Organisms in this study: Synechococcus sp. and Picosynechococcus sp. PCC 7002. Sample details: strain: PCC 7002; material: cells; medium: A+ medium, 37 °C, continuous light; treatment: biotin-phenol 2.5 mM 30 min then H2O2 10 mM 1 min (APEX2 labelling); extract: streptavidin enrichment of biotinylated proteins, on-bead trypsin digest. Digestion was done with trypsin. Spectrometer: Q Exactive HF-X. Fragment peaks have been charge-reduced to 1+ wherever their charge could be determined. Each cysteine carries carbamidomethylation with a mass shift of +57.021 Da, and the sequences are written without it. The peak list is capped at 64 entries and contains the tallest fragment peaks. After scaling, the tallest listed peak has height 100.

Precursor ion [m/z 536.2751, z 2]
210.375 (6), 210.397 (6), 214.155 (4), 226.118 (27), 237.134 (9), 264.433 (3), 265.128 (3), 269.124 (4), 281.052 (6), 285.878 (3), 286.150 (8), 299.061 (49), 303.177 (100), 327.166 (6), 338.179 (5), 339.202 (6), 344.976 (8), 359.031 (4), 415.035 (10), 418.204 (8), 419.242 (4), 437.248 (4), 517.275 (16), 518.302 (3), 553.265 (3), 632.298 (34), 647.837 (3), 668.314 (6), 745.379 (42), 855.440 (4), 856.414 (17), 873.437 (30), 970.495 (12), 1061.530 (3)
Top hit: TPQLDVDQR
ID confidence: near certain, 99%
Lower-ranked matches: none
Elemental formula: C44H74N14O17
Calculated mass: 1070.5356 Da
Error: +0.0 ppm
Matched intensity: 68%
Bond coverage: 7 of 8
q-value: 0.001
Neutral mass: 1070.536 Da
Annotation:
210.375 6 n/a
210.397 6 n/a
214.155 4 n/a
226.118 27 int PQ
237.134 9 n/a
264.433 3 n/a
265.128 3 n/a
269.124 4 n/a
281.052 6 n/a
285.878 3 n/a
286.150 8 y2-NH3
299.061 49 n/a
303.177 100 y2
327.166 6 b3
338.179 5 n/a
339.202 6 int PQL
344.976 8 n/a
359.031 4 n/a
415.035 10 n/a
418.204 8 y3
419.242 4 n/a
437.248 4 n/a
517.275 16 y4
518.302 3 n/a
553.265 3 n/a
632.298 34 y5
647.837 3 n/a
668.314 6 n/a
745.379 42 y6
855.440 4 y7-H2O
856.414 17 y7-NH3
873.437 30 y7
970.495 12 y8
1061.530 3 n/a